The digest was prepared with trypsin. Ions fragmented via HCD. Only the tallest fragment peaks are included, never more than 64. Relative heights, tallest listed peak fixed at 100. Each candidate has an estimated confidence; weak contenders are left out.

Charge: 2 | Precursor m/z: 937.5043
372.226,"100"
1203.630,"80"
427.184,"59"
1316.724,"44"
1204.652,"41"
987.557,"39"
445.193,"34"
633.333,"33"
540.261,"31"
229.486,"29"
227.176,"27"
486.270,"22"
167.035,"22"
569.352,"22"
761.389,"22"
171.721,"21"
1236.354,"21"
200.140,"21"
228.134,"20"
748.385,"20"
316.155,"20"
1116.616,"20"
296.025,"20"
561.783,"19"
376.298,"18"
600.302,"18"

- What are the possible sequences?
  ESLDLLSELLQFNPQK
Assignment confidence: 0.99
Alternative assignments: none in contention

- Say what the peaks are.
  372.226 [y3] | 486.270 [y4] | 633.333 [y5] | 761.389 [y6] | 987.557 [y8] | 1116.616 [y9] | 1203.630 [y10] | 1316.724 [y11] | 445.193 [b4] | 427.184 [b4-H2O] | 540.261 [b5-H2O] | 227.176 [internal LL]

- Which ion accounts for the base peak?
  m/z 372.226 corresponds to y3, i.e. the last 3 residues (PQK), charge 1+.